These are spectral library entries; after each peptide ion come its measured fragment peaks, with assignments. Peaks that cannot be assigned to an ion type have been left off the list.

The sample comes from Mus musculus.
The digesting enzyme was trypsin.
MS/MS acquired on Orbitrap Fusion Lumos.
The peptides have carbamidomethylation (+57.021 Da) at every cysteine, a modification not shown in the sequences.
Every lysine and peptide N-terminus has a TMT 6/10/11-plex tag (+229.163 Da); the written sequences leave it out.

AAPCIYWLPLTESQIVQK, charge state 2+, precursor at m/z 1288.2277
[
230.170  999 = cleaved tag
273.212  234 = a1
301.207  295 = b1
344.250  342 = a2
371.175  215 = int. PCI
372.245  687 = b2
376.276  239 = y1
504.335  555 = y2
603.404  317 = y3
629.328  331 = b4
714.417  425 = a5
742.414  282 = b5
905.475  576 = b6
1091.556  381 = b7
]
ID confidence: secure

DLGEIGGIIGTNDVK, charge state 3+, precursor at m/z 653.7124
[
143.118  48 = int. LG-CO
171.113  44 = int. LG
230.171  488 = cleaved tag
345.198  117 = b1
376.277  818 = y1
458.283  83 = b2
475.345  466 = y2
515.304  100 = b3
590.372  175 = y3
616.351  109 = a4
644.347  620 = b4
704.415  144 = y4
729.435  47 = a5
757.431  159 = b5
805.463  59 = y5
814.452  212 = b6
843.479  52 = a7
844.476  97 = y6-H2O
862.484  207 = y6
871.473  999 = b7
956.563  167 = a8
975.570  47 = y7
984.557  259 = b8
]
ID confidence: secure

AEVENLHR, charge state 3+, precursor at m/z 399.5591
[
156.593  57 = y2 2+
157.109  24 = y1-H2O
158.093  118 = y1-NH3
175.119  422 = y1
230.171  320 = cleaved tag
251.151  52 = int. LH
273.213  167 = a1
294.168  24 = y2-H2O
295.152  93 = y2-NH3
301.208  422 = b1
312.179  183 = y2
402.256  368 = a2
425.264  125 = y3
430.250  999 = b2
501.324  136 = a3
522.280  48 = y4-NH3
529.319  203 = b3
539.306  101 = y4
630.367  58 = a4
658.361  102 = b4
668.348  39 = y5
]
ID confidence: secure